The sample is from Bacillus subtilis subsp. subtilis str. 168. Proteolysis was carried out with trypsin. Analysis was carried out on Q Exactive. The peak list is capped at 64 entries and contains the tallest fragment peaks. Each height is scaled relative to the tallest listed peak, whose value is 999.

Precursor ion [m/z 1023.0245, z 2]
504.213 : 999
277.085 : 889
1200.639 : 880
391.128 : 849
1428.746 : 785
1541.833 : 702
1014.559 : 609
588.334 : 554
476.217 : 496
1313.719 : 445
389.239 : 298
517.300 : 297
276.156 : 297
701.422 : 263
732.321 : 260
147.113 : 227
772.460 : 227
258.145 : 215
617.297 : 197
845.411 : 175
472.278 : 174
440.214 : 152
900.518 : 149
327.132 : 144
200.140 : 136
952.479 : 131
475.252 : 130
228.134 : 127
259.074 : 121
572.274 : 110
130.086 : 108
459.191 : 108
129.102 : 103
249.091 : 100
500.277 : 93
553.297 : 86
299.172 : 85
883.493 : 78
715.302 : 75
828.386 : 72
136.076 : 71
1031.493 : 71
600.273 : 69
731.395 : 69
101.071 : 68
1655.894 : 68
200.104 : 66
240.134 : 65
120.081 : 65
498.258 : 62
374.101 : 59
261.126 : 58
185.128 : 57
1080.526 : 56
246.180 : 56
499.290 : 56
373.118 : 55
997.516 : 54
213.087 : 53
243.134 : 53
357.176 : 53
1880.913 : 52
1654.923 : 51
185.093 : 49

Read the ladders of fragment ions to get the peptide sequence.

With a charge of 2+, the precursor at m/z 1023.0245 amounts to 2044.034 Da as a neutral molecule.

y ladder, read from the C-terminal end, beginning with water plus a proton (19.018):
y1 147.113: +128.095 = K
y2 276.156: +129.043 = E
y3 389.239: +113.083 = L/I
y4 517.300: +128.061 = Q
y5 588.334: +71.034 = A
y6 701.422: +113.088 = L/I
y7 772.460: +71.038 = A
y8 900.518: +128.058 = Q
y9 1014.559: +114.041 = N
y10 1200.639: +186.080 = W
y11 1313.719: +113.080 = L/I
y12 1428.746: +115.027 = D
y13 1541.833: +113.087 = L/I
y14 1654.923: +113.090 = L/I
Step from the last y ion to MH+: 390.12 = a gap (residues unknown)

b-ion series, N-terminus onward, starting at 1.007 (a proton):
b2 277.085: +276.078 = perhaps E + M(+15.99) (order unknown)
b3 391.128: +114.043 = N
b4 504.213: +113.085 = L/I
b5 617.297: +113.084 = L/I
b6 732.321: +115.024 = D
b7 845.411: +113.090 = L/I
b8 1031.493: +186.082 = W

Partial sequence: [gap 276.078]NLLDLWNQALAQLEK. L stands for leucine or isoleucine, which have the same mass.

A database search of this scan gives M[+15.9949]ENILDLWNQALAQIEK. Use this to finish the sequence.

Gap 276.078 -> M[+15.9949]E (276.078)
Total: 2044.030 Da calculated, 2044.034 Da from the precursor.

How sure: 99%
Fragment matches:
  504.21 b4
  277.09 b2
  1200.64 y10
  391.13 b3
  1428.75 y12
  1541.83 y13
  1014.56 y9
  588.33 y5
  476.22 a4
  1313.72 y11
  389.24 y3
  517.30 y4
  276.16 y2
  701.42 y6
  732.32 b6
  147.11 y1
  772.46 y7
  258.15 y2-18
  617.30 b5
  845.41 b7
  440.21 b4-64
  900.52 y8
  327.13 b3-64
  200.14 NI-28 internal
  228.13 NI internal
  259.07 b2-18
  130.09 y1-17
  129.10 y1-18
  249.09 a2
  500.28 y4-17
  553.30 b5-64
  883.49 y8-17
  715.30 b6-17
  828.39 b7-17
  1031.49 b8
  600.27 b5-17
  101.07 imm. Q
  200.10 QA internal
  374.10 b3-17
  185.13 AL internal
  499.29 y4-18
  373.12 b3-18
  213.09 b2-64
  243.13 IE internal
  357.18 ENI internal
  1880.91 b16-18
  1654.92 y14